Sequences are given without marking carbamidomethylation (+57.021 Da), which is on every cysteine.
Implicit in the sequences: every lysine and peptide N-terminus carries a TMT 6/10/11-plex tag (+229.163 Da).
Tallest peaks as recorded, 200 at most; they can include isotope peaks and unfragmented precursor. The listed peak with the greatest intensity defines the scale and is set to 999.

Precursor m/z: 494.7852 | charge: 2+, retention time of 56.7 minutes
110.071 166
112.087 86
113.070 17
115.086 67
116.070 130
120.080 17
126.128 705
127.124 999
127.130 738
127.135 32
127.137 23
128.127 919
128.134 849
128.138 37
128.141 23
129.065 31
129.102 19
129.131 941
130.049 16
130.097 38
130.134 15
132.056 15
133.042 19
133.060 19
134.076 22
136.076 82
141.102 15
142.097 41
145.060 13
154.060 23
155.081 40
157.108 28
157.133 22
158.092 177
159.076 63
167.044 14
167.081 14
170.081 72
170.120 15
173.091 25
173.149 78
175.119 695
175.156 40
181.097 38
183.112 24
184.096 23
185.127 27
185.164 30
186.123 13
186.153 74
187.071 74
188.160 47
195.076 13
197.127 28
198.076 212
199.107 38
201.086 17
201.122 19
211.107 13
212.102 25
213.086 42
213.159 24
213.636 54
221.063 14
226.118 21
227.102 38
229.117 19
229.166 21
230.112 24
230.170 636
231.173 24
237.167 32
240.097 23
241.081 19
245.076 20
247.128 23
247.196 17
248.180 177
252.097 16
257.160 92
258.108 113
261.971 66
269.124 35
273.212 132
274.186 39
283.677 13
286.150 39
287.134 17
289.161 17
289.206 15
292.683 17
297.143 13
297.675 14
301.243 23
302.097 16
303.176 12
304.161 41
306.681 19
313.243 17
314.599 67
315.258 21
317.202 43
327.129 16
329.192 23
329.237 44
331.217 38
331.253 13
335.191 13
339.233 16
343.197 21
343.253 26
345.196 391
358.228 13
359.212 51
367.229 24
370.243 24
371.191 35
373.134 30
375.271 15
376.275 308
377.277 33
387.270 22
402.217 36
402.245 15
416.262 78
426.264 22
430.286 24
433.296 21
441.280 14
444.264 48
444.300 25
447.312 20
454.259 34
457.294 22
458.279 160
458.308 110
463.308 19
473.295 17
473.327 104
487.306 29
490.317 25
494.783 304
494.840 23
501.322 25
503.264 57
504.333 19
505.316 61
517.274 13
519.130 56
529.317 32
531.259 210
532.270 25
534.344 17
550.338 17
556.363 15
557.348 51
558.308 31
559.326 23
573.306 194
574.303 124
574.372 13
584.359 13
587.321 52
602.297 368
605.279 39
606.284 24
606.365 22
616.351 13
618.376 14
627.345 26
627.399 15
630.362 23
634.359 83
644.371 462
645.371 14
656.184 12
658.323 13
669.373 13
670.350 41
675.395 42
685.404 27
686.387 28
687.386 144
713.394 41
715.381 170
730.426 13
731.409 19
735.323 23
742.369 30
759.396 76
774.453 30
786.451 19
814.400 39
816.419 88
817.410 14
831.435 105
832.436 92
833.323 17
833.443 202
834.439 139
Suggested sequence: N[Deamidated]GEALVR
ID confidence: very strong, 99%
Theoretical neutral mass: 987.5552 Da
Intensity explained: 60%
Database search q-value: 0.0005
Protein match: Epithelial splicing regulatory protein 1 (ESRP1, Q6NXG1)
Taxon: Homo sapiens
Residues the ladder does not order: none
Peak labels: 112.087 (imm. R-NH3); 126.128 (reporter ion); 127.124 (reporter ion); 127.130 (reporter ion); 127.135 (reporter ion); 127.137 (reporter ion); 128.127 (reporter ion); 128.134 (reporter ion); 128.138 (reporter ion); 128.141 (reporter ion); 129.131 (reporter ion); 130.134 (reporter ion); 157.108 (y1-H2O); 158.092 (y1-NH3); 175.119 (y1); 230.170 (intact tag); 231.173 (intact tag 13C); 240.097 (internal GEA-H2O); 257.160 (y2-NH3); 258.108 (internal GEA); 274.186 (y2); 317.202 (a1); 345.196 (b1); 370.243 (y3-NH3); 371.191 (internal GEAL); 387.270 (y3); 402.217 (b2); 441.280 (y4-NH3); 458.308 (y4); 494.783 (precursor++); 503.264 (a3); 531.259 (b3); 574.303 (a4); 602.297 (b4); 627.345 (y6-NH3); 644.371 (y6); 645.371 (y6 13C); 687.386 (a5); 715.381 (b5)

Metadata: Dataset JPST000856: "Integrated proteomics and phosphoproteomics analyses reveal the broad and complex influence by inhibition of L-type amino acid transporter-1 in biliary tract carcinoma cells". The material is from Homo sapiens. The protease here was trypsin. The mass spectrometer used for acquisition was Q Exactive.